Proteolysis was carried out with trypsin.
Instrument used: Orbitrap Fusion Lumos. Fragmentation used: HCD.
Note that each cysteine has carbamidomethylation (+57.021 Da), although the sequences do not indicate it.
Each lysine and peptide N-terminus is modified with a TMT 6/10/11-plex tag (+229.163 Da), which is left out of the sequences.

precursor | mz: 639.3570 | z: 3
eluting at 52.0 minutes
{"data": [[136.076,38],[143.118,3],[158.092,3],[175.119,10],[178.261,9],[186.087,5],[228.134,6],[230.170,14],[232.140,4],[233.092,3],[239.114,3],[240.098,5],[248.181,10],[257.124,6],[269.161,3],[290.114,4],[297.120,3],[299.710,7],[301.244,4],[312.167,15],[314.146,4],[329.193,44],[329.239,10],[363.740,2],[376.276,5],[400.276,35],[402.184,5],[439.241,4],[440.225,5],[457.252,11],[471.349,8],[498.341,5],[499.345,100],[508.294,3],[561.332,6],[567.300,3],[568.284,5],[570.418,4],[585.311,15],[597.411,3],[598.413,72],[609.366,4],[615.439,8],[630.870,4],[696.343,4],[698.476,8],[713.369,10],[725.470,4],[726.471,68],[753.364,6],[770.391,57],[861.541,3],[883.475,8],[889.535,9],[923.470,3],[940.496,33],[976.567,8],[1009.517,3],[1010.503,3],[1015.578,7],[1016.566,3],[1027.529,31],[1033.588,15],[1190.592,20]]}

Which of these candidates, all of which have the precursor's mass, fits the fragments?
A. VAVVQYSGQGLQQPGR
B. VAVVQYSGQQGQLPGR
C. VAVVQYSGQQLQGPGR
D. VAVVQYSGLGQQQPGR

Chosen: D (VAVVQYSGLGQQQPGR). In terms of matched b and y ions, the counts are 17 for A, 15 for B, 15 for C and 19 for D.

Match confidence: 99%
Fragment matches: 136.076 is imm Y, 158.092 is y_1-NH3, 175.119 is y_1, 186.087 is int. GQ, 228.134 is int. VQ, 230.170 is tag ion, 232.140 is y_2, 257.124 is int. QQ, 301.244 is a_1, 312.167 is y_3-NH3, 314.146 is int. GQQ, 329.193 is y_3, 329.239 is b_1, 400.276 is b_2, 439.241 is y_4-H2O, 440.225 is y_4-NH3, 457.252 is y_4, 471.349 is a_3, 499.345 is b_3, 568.284 is y_5-NH3, 570.418 is a_4, 585.311 is y_5, 598.413 is b_4, 696.343 is y_6-NH3, 698.476 is a_5, 713.369 is y_6, 726.471 is b_5, 753.364 is y_7-NH3, 770.391 is y_7, 861.541 is a_6, 883.475 is y_8, 889.535 is b_6, 923.470 is y_9-NH3, 940.496 is y_9, 976.567 is b_7, 1009.517 is y_10-H2O, 1010.503 is y_10-NH3, 1015.578 is b_8-H2O, 1016.566 is b_8-NH3, 1027.529 is y_10, 1033.588 is b_8, 1190.592 is y_11